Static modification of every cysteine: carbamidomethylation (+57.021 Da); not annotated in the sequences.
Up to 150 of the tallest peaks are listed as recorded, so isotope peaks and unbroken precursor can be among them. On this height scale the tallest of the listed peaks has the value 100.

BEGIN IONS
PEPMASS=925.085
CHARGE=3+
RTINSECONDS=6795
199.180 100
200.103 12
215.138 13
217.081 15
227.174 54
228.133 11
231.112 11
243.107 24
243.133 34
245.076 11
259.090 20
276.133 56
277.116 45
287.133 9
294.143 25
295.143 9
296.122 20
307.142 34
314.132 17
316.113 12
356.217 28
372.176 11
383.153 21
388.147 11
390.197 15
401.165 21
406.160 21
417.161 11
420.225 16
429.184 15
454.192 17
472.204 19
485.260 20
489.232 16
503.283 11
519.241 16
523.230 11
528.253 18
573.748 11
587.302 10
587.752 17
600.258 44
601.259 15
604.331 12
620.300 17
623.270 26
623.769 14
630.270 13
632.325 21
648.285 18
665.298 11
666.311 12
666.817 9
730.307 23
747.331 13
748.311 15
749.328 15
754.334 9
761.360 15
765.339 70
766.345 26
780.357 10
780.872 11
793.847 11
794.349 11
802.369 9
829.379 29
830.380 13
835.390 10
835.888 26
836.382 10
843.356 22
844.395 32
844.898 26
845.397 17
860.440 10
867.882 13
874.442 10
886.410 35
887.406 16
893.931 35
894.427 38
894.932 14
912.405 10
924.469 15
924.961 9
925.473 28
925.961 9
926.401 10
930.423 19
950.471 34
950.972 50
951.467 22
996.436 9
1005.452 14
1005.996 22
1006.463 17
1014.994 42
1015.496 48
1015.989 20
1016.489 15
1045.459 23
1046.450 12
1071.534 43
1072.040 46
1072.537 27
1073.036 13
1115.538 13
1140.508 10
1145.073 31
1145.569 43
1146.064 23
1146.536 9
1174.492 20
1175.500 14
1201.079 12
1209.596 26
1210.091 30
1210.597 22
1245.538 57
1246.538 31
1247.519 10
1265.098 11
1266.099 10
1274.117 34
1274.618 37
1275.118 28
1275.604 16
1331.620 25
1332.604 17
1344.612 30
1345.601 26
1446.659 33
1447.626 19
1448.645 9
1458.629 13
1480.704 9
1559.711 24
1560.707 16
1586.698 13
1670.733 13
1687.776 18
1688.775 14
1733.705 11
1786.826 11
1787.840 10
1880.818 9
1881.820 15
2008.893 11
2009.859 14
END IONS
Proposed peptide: YQHVSDVTDEAVNQFFQPSESAQF
Certainty: 99%
Formula: C123H173N31O43; Theoretical neutral mass: 2772.2304 Da; Share of listed intensity explained: 29%; Cleavages seen: 14 of 23; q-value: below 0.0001; Neutral mass: 2772.233 Da; Order taken from the database: Y1-H3, S5-D6, P18-A22, Q23-F24
Fragment ions:
765.339	y7
1245.538	b11
276.133	y2-H2O
277.116	y2-NH3
600.258	int. PSESAQ
1246.538	b11 isotope
1344.612	b12
829.379	b7
623.270	b11++
766.345	y7 isotope
294.143	y2
1045.459	b9
730.307	b6
401.165	int. PSES
296.122	int. PSE-H2O
1174.492	b10
472.204	int. PSESA
930.423	b8
528.253	b4
587.752	b10++
314.132	int. PSE
748.311	y7-NH3
1881.820	b16 isotope
601.259	int. PSESAQ isotope
429.184	b3
1175.500	b10 isotope
623.769	b11++ isotope
1586.698	b14
830.380	b7 isotope
1458.629	b13
747.331	y7-H2O
316.113	int. DEA
794.349	b14++ isotope
523.230	b9++
793.847	b14++
2008.893	b17
417.161	int. TDEA
912.405	b8-H2O
996.436	b17-NH3++
287.133	int. SAQ
1880.818	b16
Apparently also in the isolation window: LLEEFLELVQIDSETKHEAEICK, charge 3, m/z 925.14; its peaks: b2 227.174, y2 307.142, b3 356.217, y3 420.225, b4 485.260, y5 620.300, b5 632.325, y9 1115.538, y11 1331.620, y14 1687.776

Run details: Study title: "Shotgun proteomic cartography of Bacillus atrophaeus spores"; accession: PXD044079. Sampled organism(s): Bacillus atrophaeus ATCC 9372. Sample conditions: strain: ATCC 9372; material: spores; extract: SDS-PAGE single band, trypsin digest. Enzyme used for proteolysis: trypsin. Instrument | Q Exactive HF.